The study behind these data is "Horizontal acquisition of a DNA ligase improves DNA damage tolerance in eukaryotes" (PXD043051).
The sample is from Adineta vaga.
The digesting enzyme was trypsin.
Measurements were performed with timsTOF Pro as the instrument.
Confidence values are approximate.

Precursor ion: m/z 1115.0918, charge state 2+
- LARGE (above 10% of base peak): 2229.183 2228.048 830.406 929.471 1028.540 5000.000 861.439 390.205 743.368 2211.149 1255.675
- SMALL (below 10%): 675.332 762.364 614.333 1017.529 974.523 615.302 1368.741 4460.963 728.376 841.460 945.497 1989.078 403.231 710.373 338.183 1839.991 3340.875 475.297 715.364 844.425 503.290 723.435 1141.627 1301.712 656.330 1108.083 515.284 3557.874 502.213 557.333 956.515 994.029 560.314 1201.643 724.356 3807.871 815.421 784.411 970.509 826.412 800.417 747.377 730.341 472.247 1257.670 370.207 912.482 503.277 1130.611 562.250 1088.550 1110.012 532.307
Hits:
  LEFLGDSVLNLVVSEYLYR - 0.99
Calculated mass: 2228.1729 Da; Mass error: -1.7 ppm; Matched intensity: 59%; Bond coverage: 15 of 18
Matched peaks:
- 338.18: y2
- 614.33: y4
- 743.37: y5
- 830.41: y6
- 929.47: y7
- 1028.54: y8
- 1141.63: y9
- 1255.68: y10
- 1368.74: y11
- 1839.99: y16
- 994.03: y17²⁺
- 390.21: b3
- 503.29: b4
- 560.31: b5
- 675.33: b6
- 762.36: b7
- 861.44: b8
- 974.52: b9
- 1088.55: b10
- 1201.64: b11
- 956.52: b9-H2O
- 2229.18: p
Another precursor seems to contribute: DVTADLILEELADESVIDLR (2+), giving y3 403.23, b5 502.21, b6 615.30, b9 970.51, y9 1017.53, y10 1130.61